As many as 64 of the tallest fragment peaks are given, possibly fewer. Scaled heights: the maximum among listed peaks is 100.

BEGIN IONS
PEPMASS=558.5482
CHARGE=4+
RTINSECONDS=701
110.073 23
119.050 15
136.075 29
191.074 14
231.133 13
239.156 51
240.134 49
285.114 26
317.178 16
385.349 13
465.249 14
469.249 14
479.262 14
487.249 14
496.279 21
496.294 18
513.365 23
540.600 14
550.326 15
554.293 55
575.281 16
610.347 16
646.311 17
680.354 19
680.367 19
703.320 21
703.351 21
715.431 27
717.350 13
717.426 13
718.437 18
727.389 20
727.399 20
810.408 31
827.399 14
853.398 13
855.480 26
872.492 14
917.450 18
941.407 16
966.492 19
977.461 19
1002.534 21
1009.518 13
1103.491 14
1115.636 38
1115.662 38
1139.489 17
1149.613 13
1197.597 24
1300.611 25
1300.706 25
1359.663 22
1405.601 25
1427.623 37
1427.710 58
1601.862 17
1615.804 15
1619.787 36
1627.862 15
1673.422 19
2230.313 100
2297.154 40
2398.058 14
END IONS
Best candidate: KQKVQPYLDEFQKKWHE [very likely]
Mods: none
Monoisotopic mass: 2230.1535 Da
Precursor error: +4.6 ppm
Cleavages seen: 5 of 16
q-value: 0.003
Protein match: Apolipoprotein A-I (APOA1, P15497)
Location: 117-133
Protein's organism: Bos taurus
Measured neutral mass: 2230.164 Da
Assigned peaks: immonium H 110.07, immonium Y 136.08, b2-NH3+ 240.13, y2+ 285.11, y12+++ 540.60, precursor-NH3++++ 554.29, b11-NH3++ 680.35, y5+ 727.39, y12++ 810.41, b7-NH3+ 855.48, b7+ 872.49, y7+ 1002.53, y10+ 1359.66, y12+ 1619.79

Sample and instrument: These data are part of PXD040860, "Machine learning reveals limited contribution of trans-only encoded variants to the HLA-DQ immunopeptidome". Sample organism: Homo sapiens. The sample: run type: fraction series; strain: IHW09004; material: HLA-homozygous B lymphoblastoid cells; medium: RPMI with 15% fetal bovine serum and sodium pyruvate; extract: HLA-DQ-bound peptides (SPVL3 antibody affinity eluate); fraction: RP-HPLC fraction 21. The peptides under study were measured in the absence of a protease digestion step. Instrument | TripleTOF 5600.